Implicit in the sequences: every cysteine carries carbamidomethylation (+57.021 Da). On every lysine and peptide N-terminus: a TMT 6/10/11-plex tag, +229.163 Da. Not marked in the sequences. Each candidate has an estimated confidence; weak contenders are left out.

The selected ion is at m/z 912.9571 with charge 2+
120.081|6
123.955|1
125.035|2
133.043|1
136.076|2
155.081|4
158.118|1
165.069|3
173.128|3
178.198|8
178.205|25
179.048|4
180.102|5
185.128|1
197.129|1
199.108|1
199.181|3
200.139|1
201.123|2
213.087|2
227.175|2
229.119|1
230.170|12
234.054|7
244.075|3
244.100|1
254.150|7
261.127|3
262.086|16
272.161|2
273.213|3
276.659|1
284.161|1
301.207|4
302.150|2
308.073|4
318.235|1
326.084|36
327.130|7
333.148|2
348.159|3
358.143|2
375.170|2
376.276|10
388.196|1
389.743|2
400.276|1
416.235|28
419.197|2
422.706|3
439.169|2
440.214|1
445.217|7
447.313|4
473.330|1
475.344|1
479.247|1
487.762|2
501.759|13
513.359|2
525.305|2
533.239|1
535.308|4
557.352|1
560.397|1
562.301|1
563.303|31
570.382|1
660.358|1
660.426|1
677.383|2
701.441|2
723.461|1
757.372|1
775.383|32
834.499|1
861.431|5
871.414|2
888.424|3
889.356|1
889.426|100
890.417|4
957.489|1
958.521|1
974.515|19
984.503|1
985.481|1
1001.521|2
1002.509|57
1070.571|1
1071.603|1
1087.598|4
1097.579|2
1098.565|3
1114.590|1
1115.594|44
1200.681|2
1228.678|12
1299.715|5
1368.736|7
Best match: ADFPDNILIASIM[Oxidation]C
Assignment confidence: 0.99
Elemental formula: C77[13C]4H130N17[15N]O25S2; Theoretical neutral mass: 1823.9000 Da; Precursor error: -0.2 ppm; Intensity explained: 76%; Cleavages seen: 13 of 13; Taxon: Mus musculus; Observed mass: 1823.900 Da; Order not fixed by the main ion series: none
Peak labels: b6+ = 889.426 | b7+ = 1002.509 | b8+ = 1115.594 | y2+ = 326.084 | b5+ = 775.383 | b3+ = 563.303 | b2+ = 416.235 | a7+ = 974.515 | y2-CH4SO+ = 262.086 | cleaved tag = 230.170 | b9+ = 1228.678 | b11-H2O+ = 1368.736 | IAS-H2O internal = 254.150 | PDN internal = 327.130 | imm F = 120.081 | a6+ = 861.431 | b10+ = 1299.715 | y1+ = 179.048 | a3+ = 535.308 | a8+ = 1087.598 | b1+ = 301.207 | y2-H2O+ = 308.073 | IL-CO internal = 199.181 | IM[Oxidation] internal = 261.127 | SI-CO internal = 173.128 | b8-NH3+ = 1098.565 | SIM[Oxidation] internal = 348.159 | a1+ = 273.213 | y3+ = 439.169 | b6-H2O+ = 871.414 | PD internal = 213.087 | y3-CH4SO+ = 375.170 | SI internal = 201.123 | a9+ = 1200.681 | IAS internal = 272.161 | b8-H2O+ = 1097.579 | IL internal = 227.175 | ASIM[Oxidation] internal = 419.197 | imm C(cam) = 133.043 | PDNI internal = 440.214 | b7-H2O+ = 984.503 | b4+ = 660.358 | y5-CH4SO+ = 533.239 | IA internal = 185.128 | b5-H2O+ = 757.372 | b7-NH3+ = 985.481

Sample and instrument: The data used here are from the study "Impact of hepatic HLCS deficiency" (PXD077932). The biological source of the sample is Mus musculus. Sample details: run type: fraction series; material: liver; genotype: Hlcs floxed; time: 24 h fasted; tmt mix: eGFP-injected control and iCre-injected Hlcs liver knockout; fraction: 4. Proteins were cut into peptides with trypsin. Fragmentation: HCD; instrument: Orbitrap Fusion Lumos.